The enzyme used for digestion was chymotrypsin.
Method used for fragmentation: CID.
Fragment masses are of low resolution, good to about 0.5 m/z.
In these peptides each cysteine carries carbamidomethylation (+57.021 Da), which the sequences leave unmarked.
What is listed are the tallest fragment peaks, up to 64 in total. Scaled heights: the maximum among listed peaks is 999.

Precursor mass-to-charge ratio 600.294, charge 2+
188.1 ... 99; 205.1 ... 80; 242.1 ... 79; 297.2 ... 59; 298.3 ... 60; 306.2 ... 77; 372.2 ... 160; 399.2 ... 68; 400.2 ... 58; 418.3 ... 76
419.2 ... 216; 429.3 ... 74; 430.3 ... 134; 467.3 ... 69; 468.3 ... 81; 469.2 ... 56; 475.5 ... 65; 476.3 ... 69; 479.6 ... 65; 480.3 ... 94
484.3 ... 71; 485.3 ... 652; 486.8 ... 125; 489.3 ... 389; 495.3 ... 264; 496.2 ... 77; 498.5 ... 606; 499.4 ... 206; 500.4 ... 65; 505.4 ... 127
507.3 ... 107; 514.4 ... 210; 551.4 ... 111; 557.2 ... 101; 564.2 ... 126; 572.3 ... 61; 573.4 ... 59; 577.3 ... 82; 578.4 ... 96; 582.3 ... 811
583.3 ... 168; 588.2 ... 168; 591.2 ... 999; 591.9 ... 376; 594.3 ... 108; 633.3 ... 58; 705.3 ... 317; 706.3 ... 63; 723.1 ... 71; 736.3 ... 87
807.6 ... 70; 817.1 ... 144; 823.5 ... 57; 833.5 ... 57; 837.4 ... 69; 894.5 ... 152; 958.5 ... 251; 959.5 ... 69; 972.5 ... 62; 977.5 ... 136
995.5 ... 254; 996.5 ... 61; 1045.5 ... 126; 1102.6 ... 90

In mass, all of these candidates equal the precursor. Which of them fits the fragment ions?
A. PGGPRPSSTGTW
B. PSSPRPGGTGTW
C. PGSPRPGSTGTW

Answer: C
b and y ions with a match: 11 for A, 11 for B and 17 for C.

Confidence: confident, 99%
Assignments: 591.2 (prec-18^2), 498.5 (b11^2), 705.3 (y7), 495.3 (b5), 995.5 (b11), 958.5 (y9), 419.2 (b9^2), 514.4 (y10-18^2), 894.5 (b10), 977.5 (b11-18), 1045.5 (y10), 188.1 (y1-17), 1102.6 (y11), 736.3 (b8), 205.1 (y1), 242.1 (b3), 496.2 (b5 isotope), 306.2 (y2), 467.3 (a5), 837.4 (b9), 959.5 (y9 isotope), 706.3 (y7 isotope), 996.5 (b11 isotope)